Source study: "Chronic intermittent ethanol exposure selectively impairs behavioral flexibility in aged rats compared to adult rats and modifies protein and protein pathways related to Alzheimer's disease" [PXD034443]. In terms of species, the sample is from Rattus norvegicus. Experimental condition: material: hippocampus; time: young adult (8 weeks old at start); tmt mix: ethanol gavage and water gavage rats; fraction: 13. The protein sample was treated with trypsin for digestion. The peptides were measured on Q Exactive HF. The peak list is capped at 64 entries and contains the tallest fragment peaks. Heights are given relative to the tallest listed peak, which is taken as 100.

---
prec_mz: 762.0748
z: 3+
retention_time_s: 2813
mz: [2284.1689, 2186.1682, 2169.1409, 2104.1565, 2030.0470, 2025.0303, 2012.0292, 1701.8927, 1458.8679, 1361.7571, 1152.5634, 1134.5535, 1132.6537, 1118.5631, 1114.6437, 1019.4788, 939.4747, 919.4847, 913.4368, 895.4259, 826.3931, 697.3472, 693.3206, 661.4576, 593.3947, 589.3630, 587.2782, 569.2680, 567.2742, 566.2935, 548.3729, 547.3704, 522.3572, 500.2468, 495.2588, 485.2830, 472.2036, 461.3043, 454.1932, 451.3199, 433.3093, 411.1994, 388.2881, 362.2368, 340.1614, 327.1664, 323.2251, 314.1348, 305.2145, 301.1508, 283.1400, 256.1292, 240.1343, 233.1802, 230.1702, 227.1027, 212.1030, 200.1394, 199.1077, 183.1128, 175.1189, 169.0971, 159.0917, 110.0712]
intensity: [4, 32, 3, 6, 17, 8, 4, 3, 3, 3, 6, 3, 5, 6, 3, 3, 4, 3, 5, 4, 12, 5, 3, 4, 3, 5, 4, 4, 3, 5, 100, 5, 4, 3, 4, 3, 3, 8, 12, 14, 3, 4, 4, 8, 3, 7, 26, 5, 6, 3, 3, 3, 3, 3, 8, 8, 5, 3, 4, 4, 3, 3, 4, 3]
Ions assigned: 169.0971 -> int PA, 199.1077 -> int PE-CO, 212.1030 -> b3-H2O, 227.1027 -> int PE, 240.1343 -> int PAA, 256.1292 -> int ASP, 283.1400 -> b4-H2O, 301.1508 -> b4, 305.2145 -> whole tag, 314.1348 -> int PES, 327.1664 -> int ASPA, 411.1994 -> b6-H2O, 433.3093 -> y1-H2O, 451.3199 -> y1, 472.2036 -> int PESGT, 495.2588 -> int PAASPA, 500.2468 -> b7, 548.3729 -> y2, 569.2680 -> b8-H2O, 587.2782 -> b8, 661.4576 -> y3, 895.4259 -> b12-H2O, 913.4368 -> b12, 1114.6437 -> y8-H2O, 1132.6537 -> y8, 1134.5535 -> b15-H2O, 1152.5634 -> b15
Rank 1: AASAAGASPAASPAAPESGTIPK[TMTpro] (very likely, 90%)
Modifications: a TMTpro tag on K23 | Chemical formula: C92[13C]7H163N25[15N]2O34 | Precursor mass error: -0.2 ppm | Explained intensity: 48% | Bond coverage: 8 of 22 | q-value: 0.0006 | Protein's organism: Rattus norvegicus